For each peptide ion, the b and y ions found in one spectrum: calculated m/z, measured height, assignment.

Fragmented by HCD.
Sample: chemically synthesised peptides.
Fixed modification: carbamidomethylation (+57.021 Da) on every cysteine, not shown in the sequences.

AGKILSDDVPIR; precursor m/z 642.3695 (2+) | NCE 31
175.119 170 y1
257.161 290 b3
370.245 599 b4
385.256 160 y3
483.329 190 b5
484.324 290 y4
570.361 40 b6
578.340 140 y10++
599.351 110 y5
606.851 50 y11++
714.378 100 y6
800.415 70 b8
801.410 659 y7
899.483 70 b9
914.494 999 y8
1027.578 480 y9

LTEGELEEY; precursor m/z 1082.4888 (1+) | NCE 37
182.081 394 y1
215.139 999 b2
311.124 40 y2
344.182 131 b3
401.203 343 b4
530.246 252 b5
643.330 30 b6

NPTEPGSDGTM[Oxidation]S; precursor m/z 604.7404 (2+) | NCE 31
212.103 533 b2
253.085 888 y2
313.151 233 b3
354.133 200 y3
442.193 999 b4
683.299 333 b7
767.288 821 y8
798.326 200 b8
855.348 289 b9
956.396 400 b10

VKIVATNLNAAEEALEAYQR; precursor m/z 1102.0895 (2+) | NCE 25
175.119 179 y1
228.171 410 b2
303.178 256 y2
341.255 410 b3
440.323 333 b4
466.241 461 y3
511.360 435 b5
537.278 666 y4
612.408 359 b6
666.321 640 y5
726.451 359 b7
779.405 333 y6
839.535 563 b8
850.442 410 y7
931.966 128 y17++
953.578 307 b9
979.484 435 y8
988.508 179 y18++
1024.615 435 b10
1052.555 128 y19++
1095.652 230 b11
1108.527 435 y9
1179.564 717 y10
1224.695 205 b12
1250.601 461 y11
1353.737 205 b13
1364.644 999 y12
1424.774 128 b14
1477.728 410 y13
1537.858 205 b15
1591.771 410 y14
1666.901 256 b16
1692.819 563 y15
1737.938 128 b17
1763.856 589 y16
1862.924 282 y17
1901.001 51 b18
1976.008 102 y18

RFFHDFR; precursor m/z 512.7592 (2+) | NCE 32
175.119 80 y1
304.177 20 b2
322.187 999 y2
352.169 50 b5++
425.703 10 b6++
451.245 10 b3
574.273 10 y4
588.304 40 b4
703.331 669 b5
721.342 30 y5
850.399 20 b6
868.410 50 y6

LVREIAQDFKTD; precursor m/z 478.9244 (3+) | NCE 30
134.045 109 y1
213.160 109 b2
235.092 195 y2
249.655 152 b4++
255.632 22 y4++
306.197 109 b5++
313.145 22 y5++
341.716 65 b6++
363.187 500 y3
369.261 87 b3
377.174 43 y6++
405.745 43 b7++
498.303 652 b4
510.256 434 y4
611.388 999 b5
611.807 174 y10++
625.283 586 y5
651.364 43 b11++
661.341 217 y11++
682.425 999 b6
753.341 195 y6
810.483 65 b7
824.378 87 y7
925.510 43 b8

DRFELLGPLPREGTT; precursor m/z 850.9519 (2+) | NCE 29
548.246 67 b4
660.331 67 y6
774.414 67 b6
793.438 999 y14++
927.489 200 y9
1040.573 67 y10
1041.573 200 b9
1153.658 67 y11

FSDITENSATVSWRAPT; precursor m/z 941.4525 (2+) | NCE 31
120.066 30 y1
217.118 370 y2
235.108 110 b2
288.155 80 y3
350.135 899 b3
444.257 340 y4
463.219 130 b4
564.266 120 b5
630.336 220 y5
693.309 50 b6
717.368 999 y6
816.436 360 y7
894.384 50 b8
917.484 599 y8
988.521 440 y9
1075.553 460 y10
1189.596 480 y11
1318.639 370 y12
1419.686 599 y13
1665.787 50 b15

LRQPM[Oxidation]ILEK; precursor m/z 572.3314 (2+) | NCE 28
147.113 849 y1
248.156 50 b4++
270.192 180 b2
276.155 659 y2
321.673 529 b5++
378.215 450 b6++
389.239 350 y3
398.251 180 b3
434.757 180 b7++
499.279 150 b8++
502.324 100 y4
642.339 490 b5
746.412 190 y6
755.423 899 b6
868.507 909 b7
874.470 160 y7
997.550 999 b8

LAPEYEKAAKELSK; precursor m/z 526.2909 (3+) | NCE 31
147.113 32 y1
185.128 209 b2
234.145 48 y2
347.229 32 y3
373.724 32 y7++
437.771 32 y8++
476.271 32 y4
583.824 177 y10++
604.366 16 y5
648.346 193 y11++
675.404 32 y6
696.872 999 y12++
732.391 129 y13++
746.441 48 y7
874.536 32 y8
1166.642 16 y10

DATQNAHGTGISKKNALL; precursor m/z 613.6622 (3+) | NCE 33
132.102 420 y1
187.071 999 b2
245.186 200 y2
288.119 250 b3
387.248 80 y7++
398.173 90 b8++
416.178 30 b4
443.790 20 y8++
472.300 50 y9++
551.335 120 y11++
558.361 120 y5
601.258 50 b6
619.864 360 y12++
655.383 200 y13++
686.456 70 y6
705.360 190 b14++
712.404 470 y14++
738.317 30 b7
773.488 230 y7
776.434 220 y15++
797.900 120 b16++
826.958 529 y16++
854.442 90 b17++
943.594 50 y9
953.407 50 b10
1044.641 30 y10
1101.663 110 y11
1238.722 30 y12

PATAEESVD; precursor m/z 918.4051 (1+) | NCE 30
169.097 629 b2
270.145 480 b3
341.182 759 b4
470.225 889 b5
599.267 999 b6
686.299 649 b7